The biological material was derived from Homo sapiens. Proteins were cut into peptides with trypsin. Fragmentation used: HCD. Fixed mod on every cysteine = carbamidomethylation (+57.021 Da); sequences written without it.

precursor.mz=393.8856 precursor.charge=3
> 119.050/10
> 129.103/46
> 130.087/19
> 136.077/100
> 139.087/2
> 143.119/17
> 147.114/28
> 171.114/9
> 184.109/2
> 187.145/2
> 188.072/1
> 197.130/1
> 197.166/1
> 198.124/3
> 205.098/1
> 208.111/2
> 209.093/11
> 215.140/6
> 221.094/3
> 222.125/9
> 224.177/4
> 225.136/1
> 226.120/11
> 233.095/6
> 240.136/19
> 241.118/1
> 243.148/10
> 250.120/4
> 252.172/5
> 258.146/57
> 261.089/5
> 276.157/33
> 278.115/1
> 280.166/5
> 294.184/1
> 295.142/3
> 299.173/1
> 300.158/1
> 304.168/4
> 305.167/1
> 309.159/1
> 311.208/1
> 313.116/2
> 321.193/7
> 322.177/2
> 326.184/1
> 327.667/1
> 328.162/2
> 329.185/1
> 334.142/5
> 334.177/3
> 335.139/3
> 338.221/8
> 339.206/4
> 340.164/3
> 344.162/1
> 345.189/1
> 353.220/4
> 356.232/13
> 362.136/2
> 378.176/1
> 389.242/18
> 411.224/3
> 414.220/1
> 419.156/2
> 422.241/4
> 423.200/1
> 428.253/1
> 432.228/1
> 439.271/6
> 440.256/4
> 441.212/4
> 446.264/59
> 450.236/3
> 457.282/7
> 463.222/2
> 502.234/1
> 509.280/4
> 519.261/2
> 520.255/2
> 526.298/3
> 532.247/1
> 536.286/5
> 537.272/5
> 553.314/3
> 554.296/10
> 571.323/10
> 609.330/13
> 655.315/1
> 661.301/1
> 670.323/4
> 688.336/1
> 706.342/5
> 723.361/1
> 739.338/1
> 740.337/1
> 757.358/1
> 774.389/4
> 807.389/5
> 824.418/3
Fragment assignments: 147.114 y1+ +K | 276.157 y2+ +E | 389.242 y3+ +I | 446.264 y4+ +G | 609.330 y5+ +Y | 305.167 y5++ | 824.418 y7+ +TN | 243.148 b2+ +NK | 356.232 b3+ +I | 457.282 b4+ +T | 571.323 b5+ +N | 129.103 y1-H2O+ | 130.087 y1-NH3+ | 258.146 y2-H2O+ | 428.253 y4-H2O+ | 706.342 y6-NH3+ | 807.389 y7-NH3+ | 225.136 b2-H2O+ | 226.120 b2-NH3+ | 338.221 b3-H2O+ | 339.206 b3-NH3+ | 439.271 b4-H2O+ | 440.256 b4-NH3+ | 553.314 b5-H2O+ | 554.296 b5-NH3+ | 774.389 b7-NH3+ | 143.119 GI-CO internal | 171.114 GI internal | 187.145 IT-CO internal | 197.130 IT-H2O internal | 215.140 IT internal | 221.094 YG internal | 250.120 NY-CO internal | 278.115 NY internal | 300.158 GIE internal | 329.185 ITN internal | 334.177 YGI internal | 335.139 NYG internal | 463.222 YGIE internal | 136.077 imm Y
Call: NKITNYGIEK [99%]
Calculated monoisotopic mass: 1178.6295 Da
Precursor mass error: +4.6 ppm
Intensity explained: 74%
Bond coverage: 8 of 9
Precursor neutral mass: 1178.635 Da
Order taken from the database: N1-K2